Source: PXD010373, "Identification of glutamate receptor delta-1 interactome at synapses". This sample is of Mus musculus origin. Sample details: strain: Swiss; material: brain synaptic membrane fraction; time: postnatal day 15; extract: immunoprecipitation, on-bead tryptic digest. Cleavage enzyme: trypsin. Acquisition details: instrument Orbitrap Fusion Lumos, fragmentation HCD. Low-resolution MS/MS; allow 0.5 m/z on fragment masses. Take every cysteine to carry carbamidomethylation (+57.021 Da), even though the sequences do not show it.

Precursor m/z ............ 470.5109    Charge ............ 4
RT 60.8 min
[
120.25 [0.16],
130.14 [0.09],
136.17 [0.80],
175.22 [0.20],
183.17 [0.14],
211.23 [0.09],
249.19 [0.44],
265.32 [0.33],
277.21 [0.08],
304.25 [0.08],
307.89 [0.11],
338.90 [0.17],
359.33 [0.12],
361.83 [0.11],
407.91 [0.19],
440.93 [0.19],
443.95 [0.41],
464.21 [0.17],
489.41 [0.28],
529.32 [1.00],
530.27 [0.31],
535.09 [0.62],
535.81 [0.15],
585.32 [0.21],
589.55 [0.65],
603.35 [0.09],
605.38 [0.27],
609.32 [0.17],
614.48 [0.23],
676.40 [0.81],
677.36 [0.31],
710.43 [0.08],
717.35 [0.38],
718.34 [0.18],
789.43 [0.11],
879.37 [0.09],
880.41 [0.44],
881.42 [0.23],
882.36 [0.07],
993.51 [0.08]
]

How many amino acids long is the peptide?
A total of 15 residues.

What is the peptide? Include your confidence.
LYFRGLENPLFPKER (99%)

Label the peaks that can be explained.
120.25 [imm(F)]; 136.17 [imm(Y)]; 175.22 [y1]; 249.19 [a2]; 265.32 [y4++]; 277.21 [b2]; 304.25 [y2]; 338.90 [y5++]; 443.95 [y7++]; 529.32 [y4]; 530.27 [y4 isotope]; 535.09 [y13+++]; 589.55 [y14+++]; 609.32 [a5]; 676.40 [y5]; 677.36 [y5 isotope]; 789.43 [y6]; 879.37 [b7]; 993.51 [b8]

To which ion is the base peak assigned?
The ion y4 gives the peak at m/z 529.32; it corresponds to the last 4 residues (PKER), charge 1+.

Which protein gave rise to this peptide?
SLIT-ROBO Rho GTPase-activating protein 1 (Srgap1, Q91Z69), residues 559 to 573 (other genes whose proteins hold it: 1).

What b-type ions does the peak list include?
b2, b7 and b8.